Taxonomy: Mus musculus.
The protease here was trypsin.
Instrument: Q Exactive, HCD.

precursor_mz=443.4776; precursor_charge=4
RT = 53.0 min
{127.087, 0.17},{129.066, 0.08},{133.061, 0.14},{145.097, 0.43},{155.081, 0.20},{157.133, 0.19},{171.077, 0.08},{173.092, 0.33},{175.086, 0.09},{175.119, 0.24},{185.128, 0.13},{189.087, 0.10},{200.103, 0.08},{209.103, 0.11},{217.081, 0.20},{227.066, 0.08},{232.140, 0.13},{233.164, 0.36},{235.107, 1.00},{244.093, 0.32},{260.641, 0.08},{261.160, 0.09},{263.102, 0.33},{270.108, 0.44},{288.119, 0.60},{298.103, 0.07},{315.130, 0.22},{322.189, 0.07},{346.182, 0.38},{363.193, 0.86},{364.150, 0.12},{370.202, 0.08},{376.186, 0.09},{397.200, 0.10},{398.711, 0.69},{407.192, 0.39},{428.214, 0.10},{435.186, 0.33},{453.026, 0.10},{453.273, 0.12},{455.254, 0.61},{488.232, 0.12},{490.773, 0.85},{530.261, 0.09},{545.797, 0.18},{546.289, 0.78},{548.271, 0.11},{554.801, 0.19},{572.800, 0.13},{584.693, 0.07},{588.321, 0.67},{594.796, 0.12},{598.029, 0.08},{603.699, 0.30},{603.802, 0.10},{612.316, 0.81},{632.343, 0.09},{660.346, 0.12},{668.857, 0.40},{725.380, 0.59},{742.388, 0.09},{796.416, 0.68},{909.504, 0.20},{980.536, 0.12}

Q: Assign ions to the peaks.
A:
y1 +R 175.12
y2 +G 232.14
y3 +N 346.18
y4 +K[GG] 588.32
y5 +H 725.38
y5(2+) 363.19
y6 +A 796.42
y6(2+) 398.71
y7 +L 909.50
y7(2+) 455.25
y8 +A 980.54
y8(2+) 490.77
y9(2+) +Q 554.80
y9(3+) 370.20
y10(2+) +D 612.32
y11(2+) +I 668.86
y12(2+) +F 742.39
b2 +AT 173.09
b3 +D 288.12
b4 +F 435.19
b5 +I 548.27
y9-17(2+) 546.29
y10-17(2+) 603.80
y11-17(2+) 660.35
b2-18 155.08
b3-18 270.11
b5-18 530.26
a2 145.10
a4 407.19
int. AL-28 157.13
int. AL 185.13
int. TD-28 189.09
int. QA 200.10
int. AH 209.10
int. TD 217.08
int. FI-28 233.16
int. DF-28 235.11
int. DQ 244.09
int. FI 261.16
int. DF 263.10
int. DQA 315.13
int. LAH 322.19
int. TDF 364.15
int. DFI 376.19
int. IDQA 428.21

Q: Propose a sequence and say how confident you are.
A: ATDFIDQALAHK[GG]NGR
Match confidence: high
Close rivals: none in contention

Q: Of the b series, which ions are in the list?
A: b2, b3, b4 and b5.

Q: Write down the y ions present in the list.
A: y1, y2, y3, y4, y5, y6, y7, y8, y9, y10, y11 and y12.

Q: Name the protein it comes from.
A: Dual specificity protein phosphatase 3 (Dusp3, Q9D7X3), residues 105 to 119.

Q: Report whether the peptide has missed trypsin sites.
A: Zero.